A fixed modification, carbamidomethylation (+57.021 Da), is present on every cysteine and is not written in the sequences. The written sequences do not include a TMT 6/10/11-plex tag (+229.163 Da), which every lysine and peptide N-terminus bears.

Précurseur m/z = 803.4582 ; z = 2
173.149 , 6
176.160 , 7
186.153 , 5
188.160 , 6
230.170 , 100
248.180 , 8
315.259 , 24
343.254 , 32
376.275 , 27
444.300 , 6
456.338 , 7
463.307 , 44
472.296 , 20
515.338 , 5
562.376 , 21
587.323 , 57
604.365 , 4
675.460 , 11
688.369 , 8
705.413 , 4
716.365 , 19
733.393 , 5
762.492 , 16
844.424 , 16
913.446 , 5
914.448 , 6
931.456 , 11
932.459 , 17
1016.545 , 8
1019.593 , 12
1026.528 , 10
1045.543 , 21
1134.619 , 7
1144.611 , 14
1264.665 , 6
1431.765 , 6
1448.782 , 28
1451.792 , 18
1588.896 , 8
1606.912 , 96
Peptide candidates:
* LEDEQSLVSK, 99%
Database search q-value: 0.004; Neutral mass: 1604.902 Da; Order taken from the database: none
Peaks accounted for:
173.149 , 6 n/a
176.160 , 7 n/a
186.153 , 5 n/a
188.160 , 6 n/a
230.170 , 100 whole tag
248.180 , 8 n/a
315.259 , 24 a1
343.254 , 32 b1
376.275 , 27 y1
444.300 , 6 a2
456.338 , 7 n/a
463.307 , 44 y2
472.296 , 20 b2
515.338 , 5 n/a
562.376 , 21 y3
587.323 , 57 b3
604.365 , 4 n/a
675.460 , 11 y4
688.369 , 8 a4
705.413 , 4 n/a
716.365 , 19 b4
733.393 , 5 n/a
762.492 , 16 y5
844.424 , 16 b5
913.446 , 5 b6-H2O
914.448 , 6 b6-H2O M+1
931.456 , 11 b6
932.459 , 17 n/a
1016.545 , 8 n/a
1019.593 , 12 y7
1026.528 , 10 b7-H2O
1045.543 , 21 n/a
1134.619 , 7 y8
1144.611 , 14 n/a
1264.665 , 6 n/a
1431.765 , 6 n/a
1448.782 , 28 n/a
1451.792 , 18 n/a
1588.896 , 8 n/a
1606.912 , 96 n/a

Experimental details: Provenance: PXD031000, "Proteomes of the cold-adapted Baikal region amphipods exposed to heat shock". Conditions of this sample: organism: Eulimnogammarus cyaneus; material: whole body; mixed conditions: heat shock (24.6 °C, 24 h), control 6 °C before and after exposition, pooled reference. Cleaved with trypsin. Instrument | Q Exactive. Charge deconvolution was applied to those fragments whose charge was readable.